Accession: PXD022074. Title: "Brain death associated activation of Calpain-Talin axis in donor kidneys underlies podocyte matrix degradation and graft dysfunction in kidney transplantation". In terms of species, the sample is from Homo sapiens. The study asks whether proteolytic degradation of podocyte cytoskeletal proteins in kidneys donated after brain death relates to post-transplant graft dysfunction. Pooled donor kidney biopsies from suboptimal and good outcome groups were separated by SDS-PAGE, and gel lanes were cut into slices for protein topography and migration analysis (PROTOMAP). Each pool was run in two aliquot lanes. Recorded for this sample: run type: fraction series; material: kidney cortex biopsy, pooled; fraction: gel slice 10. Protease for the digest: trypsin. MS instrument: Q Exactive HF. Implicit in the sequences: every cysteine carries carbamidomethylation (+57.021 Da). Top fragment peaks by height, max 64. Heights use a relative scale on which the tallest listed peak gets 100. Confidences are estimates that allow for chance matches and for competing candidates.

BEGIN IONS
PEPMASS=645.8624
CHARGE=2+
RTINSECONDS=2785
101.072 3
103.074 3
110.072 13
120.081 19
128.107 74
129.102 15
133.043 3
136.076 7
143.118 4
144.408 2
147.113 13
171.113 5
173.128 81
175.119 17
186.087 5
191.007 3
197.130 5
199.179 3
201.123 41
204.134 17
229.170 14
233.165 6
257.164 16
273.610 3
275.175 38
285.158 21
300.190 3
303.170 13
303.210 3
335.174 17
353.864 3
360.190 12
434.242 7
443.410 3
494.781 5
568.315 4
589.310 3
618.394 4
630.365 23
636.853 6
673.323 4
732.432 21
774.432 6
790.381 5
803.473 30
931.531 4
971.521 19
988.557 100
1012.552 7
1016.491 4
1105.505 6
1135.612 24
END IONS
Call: [+42.0106]-IFGQANTTLKR
Confidence: moderate, 75%
Observed mass: 1289.710 Da
Fragment matches:
175.119	y1+
303.210	y2+
618.394	y5+
732.432	y6+
803.473	y7+
931.531	y8+
988.557	y9+
494.781	y9++
1135.612	y10+
568.315	y10++
303.170	b2+
360.190	b3+
673.323	b6+
971.521	y9-NH3+
285.158	b2-H2O+
128.107	a1+
275.175	a2+
636.853	parent-H2O++
186.087	internal-GQ
101.072	Imm-Q
120.081	Imm-F